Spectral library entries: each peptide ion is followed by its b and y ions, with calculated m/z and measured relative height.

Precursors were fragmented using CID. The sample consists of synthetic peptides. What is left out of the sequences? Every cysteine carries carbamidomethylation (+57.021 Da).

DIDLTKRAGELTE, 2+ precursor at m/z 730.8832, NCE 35
> [229.118,0.07] (b2)
> [249.108,0.06] (y2)
> [343.690,0.03] (b6²⁺)
> [344.145,0.28] (b3)
> [362.192,0.03] (y3)
> [452.248,0.01] (y8²⁺)
> [457.229,0.07] (b4)
> [485.769,0.06] (b9²⁺)
> [502.772,0.07] (y9²⁺)
> [548.256,0.03] (y5)
> [550.291,0.19] (b10²⁺)
> [558.277,0.15] (b5)
> [559.314,0.46] (y10²⁺)
> [606.833,0.16] (b11²⁺)
> [616.828,0.42] (y11²⁺)
> [619.293,0.05] (y6)
> [657.357,0.16] (b12²⁺)
> [673.370,1.00] (y12²⁺)
> [686.372,0.12] (b6)
> [775.394,0.32] (y7)
> [842.473,0.14] (b7)
> [903.489,0.30] (y8)
> [913.510,0.13] (b8)
> [970.532,0.12] (b9)
> [1004.537,0.43] (y9)
> [1099.574,0.16] (b10)
> [1117.621,0.07] (y10)
> [1212.658,0.09] (b11)
> [1232.648,0.11] (y11)

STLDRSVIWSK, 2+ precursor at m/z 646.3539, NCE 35
> [234.145,0.22] (y2)
> [417.198,0.04] (b4)
> [420.224,0.49] (y3)
> [436.745,0.02] (b8²⁺)
> [438.259,0.21] (y7²⁺)
> [495.772,0.04] (y8²⁺)
> [529.785,0.07] (b9²⁺)
> [533.308,0.13] (y4)
> [552.314,0.14] (y9²⁺)
> [573.299,0.18] (b5)
> [602.838,0.06] (y10²⁺)
> [632.377,0.08] (y5)
> [660.331,0.03] (b6)
> [719.409,0.07] (y6)
> [759.400,0.22] (b7)
> [872.484,1.00] (b8)
> [875.510,0.12] (y7)
> [990.537,0.04] (y8)
> [1058.563,0.61] (b9)
> [1103.621,0.03] (y9)
> [1145.595,0.27] (b10)

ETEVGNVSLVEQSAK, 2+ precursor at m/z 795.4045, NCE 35
> [305.182,0.05] (y3)
> [360.140,0.04] (b3)
> [431.237,0.02] (y8²⁺)
> [433.241,0.09] (y4)
> [459.209,0.04] (b4)
> [480.772,0.02] (y9²⁺)
> [516.230,0.03] (b5)
> [562.283,0.39] (y5)
> [566.304,0.01] (y11²⁺)
> [615.838,0.08] (y12²⁺)
> [630.273,0.02] (b6)
> [661.352,0.29] (y6)
> [680.359,0.15] (y13²⁺)
> [729.341,0.15] (b7)
> [730.883,0.04] (y14²⁺)
> [774.436,0.21] (y7)
> [816.373,0.02] (b8)
> [861.468,1.00] (y8)
> [929.457,0.05] (b9)
> [960.536,0.21] (y9)
> [1028.526,0.10] (b10)
> [1074.579,0.16] (y10)
> [1131.600,0.68] (y11)
> [1157.568,0.05] (b11)
> [1230.669,0.17] (y12)
> [1285.627,0.05] (b12)
> [1359.711,0.02] (y13)
> [1443.696,0.03] (b14)

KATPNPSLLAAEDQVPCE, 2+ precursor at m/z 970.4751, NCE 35
> [308.091,0.03] (y2)
> [405.144,0.74] (y3)
> [504.212,0.04] (y4)
> [512.283,0.03] (b5)
> [597.330,0.01] (b12²⁺)
> [747.298,0.02] (y6)
> [768.407,0.05] (b15²⁺)
> [809.452,0.10] (b8)
> [816.933,0.02] (b16²⁺)
> [876.340,0.05] (y7)
> [896.949,0.14] (b17²⁺)
> [922.536,0.11] (b9)
> [947.378,0.07] (y8)
> [993.573,0.10] (b10)
> [1018.415,0.05] (y9)
> [1064.610,0.07] (b11)
> [1131.499,0.06] (y10)
> [1193.652,0.05] (b12)
> [1308.679,0.03] (b13)
> [1428.667,0.03] (y13)
> [1436.738,0.06] (b14)
> [1535.806,1.00] (b15)
> [1639.763,0.02] (y15)

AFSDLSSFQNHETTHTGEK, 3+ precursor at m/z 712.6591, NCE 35
> [219.113,0.04] (b2)
> [306.145,0.01] (b3)
> [421.172,0.01] (b4)
> [534.256,0.05] (b5)
> [577.265,0.02] (y10²⁺)
> [621.288,0.05] (b6)
> [641.295,0.03] (y11²⁺)
> [672.331,0.02] (y6)
> [758.345,0.15] (y13²⁺)
> [801.861,0.49] (y14²⁺)
> [855.388,0.01] (b8)
> [858.403,0.15] (y15²⁺)
> [902.421,0.01] (y8)
> [915.916,0.22] (y16²⁺)
> [959.432,1.00] (y17²⁺)
> [995.432,0.03] (b18²⁺)

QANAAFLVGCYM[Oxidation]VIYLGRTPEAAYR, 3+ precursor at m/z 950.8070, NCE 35
> [385.183,0.01] (b4)
> [456.220,0.01] (b5)
> [480.257,0.01] (y4)
> [510.765,0.02] (y9²⁺)
> [567.307,0.01] (y10²⁺)
> [603.289,0.02] (b6)
> [648.838,0.04] (y11²⁺)
> [705.380,0.02] (y12²⁺)
> [706.352,0.01] (y6)
> [716.373,0.02] (b7)
> [815.441,0.08] (b8)
> [828.432,0.02] (y14²⁺)
> [872.462,0.02] (b9)
> [909.964,0.05] (y15²⁺)
> [989.979,0.15] (y16²⁺)
> [1018.490,1.00] (y17²⁺)
> [1020.522,0.08] (y9)
> [1068.024,0.41] (y18²⁺)
> [1124.566,0.32] (y19²⁺)
> [1198.100,0.34] (y20²⁺)
> [1233.619,0.16] (y21²⁺)
> [1269.138,0.06] (y22²⁺)
> [1326.159,0.11] (y23²⁺)
> [1361.678,0.02] (y24²⁺)

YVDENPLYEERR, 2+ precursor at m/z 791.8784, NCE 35
> [331.220,0.13] (y2)
> [378.166,0.02] (b3)
> [433.230,0.01] (y6²⁺)
> [460.263,0.08] (y3)
> [481.756,0.10] (y7²⁺)
> [538.778,0.33] (y8²⁺)
> [589.305,0.04] (y4)
> [603.299,1.00] (y9²⁺)
> [621.251,0.04] (b5)
> [660.813,0.11] (y10²⁺)
> [704.823,0.01] (b11²⁺)
> [710.347,0.04] (y11²⁺)
> [718.304,0.03] (b6)
> [752.369,0.06] (y5)
> [831.388,0.01] (b7)
> [962.505,0.07] (y7)
> [994.452,0.02] (b8)
> [1076.548,0.01] (y8)
> [1123.494,0.03] (b9)
> [1252.537,0.06] (b10)
> [1408.638,0.08] (b11)

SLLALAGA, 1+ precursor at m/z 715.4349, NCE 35
> [314.207,0.02] (b3)
> [331.198,0.04] (y4)
> [385.245,0.09] (b4)
> [402.235,0.04] (y5)
> [498.329,0.33] (b5)
> [515.319,0.06] (y6)
> [569.366,1.00] (b6)
> [626.387,0.45] (b7)

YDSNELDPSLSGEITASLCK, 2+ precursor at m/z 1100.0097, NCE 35
> [480.173,0.01] (b4)
> [507.260,0.05] (y4)
> [578.297,0.03] (y5)
> [609.215,0.05] (b5)
> [679.344,0.10] (y6)
> [722.299,0.05] (b6)
> [792.428,0.04] (y7)
> [837.326,0.26] (b7)
> [917.449,0.03] (y17²⁺)
> [921.471,0.02] (y8)
> [934.379,0.05] (b8)
> [960.965,0.04] (y18²⁺)
> [978.492,0.13] (y9)
> [1021.411,0.04] (b9)
> [1065.525,0.23] (y10)
> [1134.495,0.08] (b10)
> [1178.609,0.04] (y11)
> [1221.527,0.06] (b11)
> [1265.641,0.03] (y12)
> [1362.693,1.00] (y13)
> [1407.591,0.02] (b13)
> [1477.720,0.33] (y14)
> [1520.675,0.08] (b14)
> [1590.804,0.08] (y15)
> [1621.723,0.03] (b15)
> [1692.760,0.04] (b16)
> [1719.847,0.02] (y16)
> [1892.876,0.01] (b18)

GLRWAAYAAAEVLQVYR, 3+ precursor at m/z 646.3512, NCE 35
> [327.214,0.02] (b3)
> [328.187,0.01] (b6²⁺)
> [338.182,0.40] (y2)
> [339.700,0.09] (y5²⁺)
> [389.235,0.03] (y6²⁺)
> [409.719,0.02] (b7²⁺)
> [437.251,0.26] (y3)
> [445.238,0.05] (b8²⁺)
> [453.756,0.02] (y7²⁺)
> [480.756,0.13] (b9²⁺)
> [489.274,0.05] (y8²⁺)
> [513.293,0.02] (b4)
> [516.275,0.13] (b10²⁺)
> [524.793,0.04] (y9²⁺)
> [560.311,0.03] (y10²⁺)
> [565.309,0.66] (y4)
> [580.796,0.55] (b11²⁺)
> [584.330,0.05] (b5)
> [630.330,0.92] (b12²⁺)
> [655.367,0.02] (b6)
> [677.362,0.02] (y12²⁺)
> [678.393,0.50] (y5)
> [686.872,0.68] (b13²⁺)
> [712.880,0.02] (y13²⁺)
> [750.902,0.37] (b14²⁺)
> [777.462,0.20] (y6)
> [800.436,0.95] (b15²⁺)
> [805.920,0.02] (y14²⁺)
> [818.431,0.06] (b7)
> [881.967,1.00] (b16²⁺)
> [883.970,0.04] (y15²⁺)
> [889.468,0.10] (b8)
> [906.504,0.15] (y7)
> [960.505,0.06] (b9)
> [977.541,0.05] (y8)
> [1031.542,0.04] (b10)
> [1048.579,0.02] (y9)
> [1160.585,0.04] (b11)
> [1259.653,0.01] (b12)

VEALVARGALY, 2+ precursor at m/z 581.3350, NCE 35
> [182.081,0.39] (y1)
> [229.118,0.15] (b2)
> [295.165,0.38] (y2)
> [300.155,0.17] (b3)
> [366.202,0.05] (y3)
> [370.227,0.01] (b7²⁺)
> [398.737,0.01] (b8²⁺)
> [413.239,0.18] (b4)
> [423.224,0.11] (y4)
> [434.256,0.22] (b9²⁺)
> [467.279,0.10] (y9²⁺)
> [490.798,0.99] (b10²⁺)
> [512.308,0.26] (b5)
> [531.801,0.02] (y10²⁺)
> [650.362,0.53] (y6)
> [739.446,0.29] (b7)
> [749.430,0.39] (y7)
> [796.468,0.06] (b8)
> [862.515,0.12] (y8)
> [867.505,0.77] (b9)
> [933.552,0.28] (y9)
> [980.589,1.00] (b10)
> [1062.594,0.01] (y10)

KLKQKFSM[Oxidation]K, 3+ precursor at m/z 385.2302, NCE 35
> [242.186,0.04] (b2)
> [313.721,0.12] (b5²⁺)
> [370.281,0.60] (b3)
> [381.180,0.08] (y3)
> [430.771,0.08] (b7²⁺)
> [456.752,0.24] (y7²⁺)
> [498.340,0.04] (b4)
> [504.289,0.24] (b8²⁺)
> [513.294,1.00] (y8²⁺)
> [528.249,0.24] (y4)

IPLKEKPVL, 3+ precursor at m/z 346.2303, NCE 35
> [132.102,0.02] (y1)
> [413.773,0.06] (y7²⁺)
> [453.295,0.09] (b8²⁺)
> [462.300,1.00] (y8²⁺)